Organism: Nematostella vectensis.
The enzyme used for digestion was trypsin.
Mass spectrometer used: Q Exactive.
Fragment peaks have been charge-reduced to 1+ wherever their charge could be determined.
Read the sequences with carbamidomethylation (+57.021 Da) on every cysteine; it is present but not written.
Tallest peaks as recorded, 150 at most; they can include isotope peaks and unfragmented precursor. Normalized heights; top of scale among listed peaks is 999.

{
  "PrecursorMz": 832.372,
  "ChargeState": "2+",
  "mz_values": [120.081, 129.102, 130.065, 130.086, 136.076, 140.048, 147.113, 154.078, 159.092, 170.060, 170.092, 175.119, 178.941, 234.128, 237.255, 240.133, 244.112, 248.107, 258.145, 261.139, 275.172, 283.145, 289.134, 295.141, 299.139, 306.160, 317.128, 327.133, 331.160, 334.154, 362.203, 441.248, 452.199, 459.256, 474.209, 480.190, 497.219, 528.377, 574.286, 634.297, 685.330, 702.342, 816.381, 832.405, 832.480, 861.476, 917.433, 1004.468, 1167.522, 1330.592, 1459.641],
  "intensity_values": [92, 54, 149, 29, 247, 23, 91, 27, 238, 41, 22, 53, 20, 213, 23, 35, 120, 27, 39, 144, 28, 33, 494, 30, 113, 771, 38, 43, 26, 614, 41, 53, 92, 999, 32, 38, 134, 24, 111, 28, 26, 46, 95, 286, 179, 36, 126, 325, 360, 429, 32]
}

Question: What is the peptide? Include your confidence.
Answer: WFYYSTNQDPSQK
Certainty: secure

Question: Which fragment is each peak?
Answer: y1 at 147.113; y2 at 275.172; y3 at 362.203; y4 at 459.256; y5 at 574.286; y6 at 702.342; y7 at 816.381; y8 at 917.433; y9 at 1004.468; y10 at 1167.522; y11 at 1330.592; b2 at 334.154; b3 at 497.219; y1-18 at 129.102; y1-17 at 130.086; y2-17 at 258.145; y4-18 at 441.248; y12-18 at 1459.641; a2 at 306.160; YY-28 internal at 299.139; YY internal at 327.133; Imm-F at 120.081; Imm-Y at 136.076; Imm-W at 159.092

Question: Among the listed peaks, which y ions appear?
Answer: y1, y2, y3, y4, y5, y6, y7, y8, y9, y10 and y11.

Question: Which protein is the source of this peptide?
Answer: Ig-like domain-containing protein (NEMVEDRAFT_v1g241044, A7RVU3), residues 165 to 177.